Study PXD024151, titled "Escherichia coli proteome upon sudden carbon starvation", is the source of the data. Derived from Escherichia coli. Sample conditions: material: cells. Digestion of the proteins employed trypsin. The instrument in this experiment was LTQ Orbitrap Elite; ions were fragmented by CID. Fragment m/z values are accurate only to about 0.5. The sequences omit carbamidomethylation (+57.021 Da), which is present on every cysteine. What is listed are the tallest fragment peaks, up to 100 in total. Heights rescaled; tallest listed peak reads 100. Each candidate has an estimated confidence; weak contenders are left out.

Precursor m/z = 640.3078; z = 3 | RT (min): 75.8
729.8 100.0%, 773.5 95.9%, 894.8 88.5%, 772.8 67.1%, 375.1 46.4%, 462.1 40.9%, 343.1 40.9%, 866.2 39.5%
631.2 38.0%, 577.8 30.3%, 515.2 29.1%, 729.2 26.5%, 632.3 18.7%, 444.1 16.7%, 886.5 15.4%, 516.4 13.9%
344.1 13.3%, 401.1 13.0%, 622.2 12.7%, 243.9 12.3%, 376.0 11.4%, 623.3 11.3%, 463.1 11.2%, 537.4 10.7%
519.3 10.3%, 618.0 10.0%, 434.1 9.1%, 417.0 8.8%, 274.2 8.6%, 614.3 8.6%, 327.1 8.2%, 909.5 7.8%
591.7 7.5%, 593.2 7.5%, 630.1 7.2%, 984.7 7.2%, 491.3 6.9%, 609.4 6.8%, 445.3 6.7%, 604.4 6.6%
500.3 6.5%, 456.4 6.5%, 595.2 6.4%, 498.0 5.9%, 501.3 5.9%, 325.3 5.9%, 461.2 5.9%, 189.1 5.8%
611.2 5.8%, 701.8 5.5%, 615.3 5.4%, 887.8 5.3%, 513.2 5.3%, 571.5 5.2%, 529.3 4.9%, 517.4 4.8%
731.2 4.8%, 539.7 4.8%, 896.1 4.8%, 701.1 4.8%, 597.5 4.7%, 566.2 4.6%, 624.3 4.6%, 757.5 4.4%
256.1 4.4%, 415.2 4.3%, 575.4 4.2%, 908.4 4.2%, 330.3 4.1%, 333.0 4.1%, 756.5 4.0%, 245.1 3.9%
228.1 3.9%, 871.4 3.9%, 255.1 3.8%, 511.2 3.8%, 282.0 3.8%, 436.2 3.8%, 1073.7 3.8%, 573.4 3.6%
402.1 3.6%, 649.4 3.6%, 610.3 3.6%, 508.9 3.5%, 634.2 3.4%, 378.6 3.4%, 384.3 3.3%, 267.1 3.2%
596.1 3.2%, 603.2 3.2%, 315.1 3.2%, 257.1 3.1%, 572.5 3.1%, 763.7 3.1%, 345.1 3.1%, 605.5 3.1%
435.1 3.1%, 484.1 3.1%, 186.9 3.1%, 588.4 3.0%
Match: MGWSGEPTTSELKNPER
ID confidence: confident
Mods: none
Share of listed intensity explained: 44%
Bonds covered: 8 of 16
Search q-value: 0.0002
Protein's organism: Escherichia coli
Order taken from the database: E6-T8, T9-K13, P15-R17
Ions assigned: y(3) 401.1; y(4) 515.2; y(9)^2 537.4; y(13)^2 729.8; y(14)^2 772.8; y(15)^2 866.2; y(15)^3 577.8; y(16)^2 894.8; b(2) 189.1; b(3) 375.1; b(4) 462.1; b(5) 519.3; b(4)-18 444.1; b(3) iso1 376.0; y(3) iso1 402.1; b(4) iso1 463.1